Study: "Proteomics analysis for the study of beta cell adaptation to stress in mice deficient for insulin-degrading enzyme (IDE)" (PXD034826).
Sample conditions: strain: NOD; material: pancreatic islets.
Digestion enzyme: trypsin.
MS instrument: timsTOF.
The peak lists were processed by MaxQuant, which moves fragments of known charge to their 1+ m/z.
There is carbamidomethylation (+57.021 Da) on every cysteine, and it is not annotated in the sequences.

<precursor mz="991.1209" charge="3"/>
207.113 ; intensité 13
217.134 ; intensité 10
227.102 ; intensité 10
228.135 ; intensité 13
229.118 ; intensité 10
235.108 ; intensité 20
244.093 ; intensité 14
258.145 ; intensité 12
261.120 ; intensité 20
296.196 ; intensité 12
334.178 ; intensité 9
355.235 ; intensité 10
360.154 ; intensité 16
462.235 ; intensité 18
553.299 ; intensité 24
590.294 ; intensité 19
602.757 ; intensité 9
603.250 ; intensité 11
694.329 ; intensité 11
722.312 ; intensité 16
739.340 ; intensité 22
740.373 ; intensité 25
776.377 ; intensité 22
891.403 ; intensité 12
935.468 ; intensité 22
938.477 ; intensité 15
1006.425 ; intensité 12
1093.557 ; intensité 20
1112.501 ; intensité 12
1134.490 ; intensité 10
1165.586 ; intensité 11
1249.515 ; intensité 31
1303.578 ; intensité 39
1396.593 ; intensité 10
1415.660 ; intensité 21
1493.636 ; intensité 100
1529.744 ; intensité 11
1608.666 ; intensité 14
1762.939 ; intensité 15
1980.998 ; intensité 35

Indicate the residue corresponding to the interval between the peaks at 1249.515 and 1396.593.
The residue matching the gap of 147.078 is phenylalanine (F), residue mass 147.068.

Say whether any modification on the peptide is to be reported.
Yes, deamidation on Q24.

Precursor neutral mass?
Using (m/z − 1.00728) × 3, the mass is 2970.341 Da.

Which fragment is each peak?
- 207.113: a(2)
- 228.135: VQ internal
- 235.108: b(2)
- 244.093: DQ internal
- 258.145: y(2)-H2O
- 296.196: PVV internal
- 334.178: b(3)
- 360.154: DPF internal
- 462.235: b(4)
- 590.294: y(5)
- 722.312: b(6)-NH3
- 739.340: b(6)
- 776.377: y(6)
- 891.403: y(7)
- 935.468: b(8)
- 1006.425: y(8)
- 1134.490: y(9)
- 1249.515: y(10)
- 1396.593: y(11)
- 1493.636: y(12)
- 1608.666: y(13)

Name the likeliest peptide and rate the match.
SFVQNYPVVSIEDPFDQDDWGAWQ(+0.98)K
P(correct): 95%